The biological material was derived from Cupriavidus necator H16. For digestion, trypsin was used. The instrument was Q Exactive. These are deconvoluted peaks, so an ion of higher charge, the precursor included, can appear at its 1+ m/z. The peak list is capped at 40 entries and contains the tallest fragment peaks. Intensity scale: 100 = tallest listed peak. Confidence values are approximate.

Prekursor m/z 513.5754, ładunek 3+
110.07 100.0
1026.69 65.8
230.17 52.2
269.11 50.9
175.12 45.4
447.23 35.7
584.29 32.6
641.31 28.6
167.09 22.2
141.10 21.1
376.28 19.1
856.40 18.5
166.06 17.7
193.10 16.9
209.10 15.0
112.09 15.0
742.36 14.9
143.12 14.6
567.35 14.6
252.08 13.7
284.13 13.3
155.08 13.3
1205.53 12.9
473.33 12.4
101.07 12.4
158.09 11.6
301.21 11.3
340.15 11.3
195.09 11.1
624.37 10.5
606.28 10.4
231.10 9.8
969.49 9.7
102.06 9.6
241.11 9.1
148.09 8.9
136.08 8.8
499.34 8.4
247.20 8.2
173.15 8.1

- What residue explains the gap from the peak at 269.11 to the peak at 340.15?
  Here the gap is 71.04, a match for alanine (A) with its residue mass of 71.04.

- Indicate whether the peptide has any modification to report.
  Modifications to report: none.

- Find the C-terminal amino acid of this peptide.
  R = arginine.

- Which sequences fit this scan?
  {"MHATELNTGHGSQR": "firm"}

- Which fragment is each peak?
  y1: 175.12
y4: 447.23
y5: 584.29
y6: 641.31
y7: 742.36
y8: 856.40
y9: 969.49
b2: 269.11
b3: 340.15
y1-17: 158.09
a2: 241.11
internal GH-28: 167.09
internal GH: 195.09
internal HA: 209.10
internal TE: 231.10
imm Q: 101.07
imm E: 102.06
imm H: 110.07
imm R-17: 112.09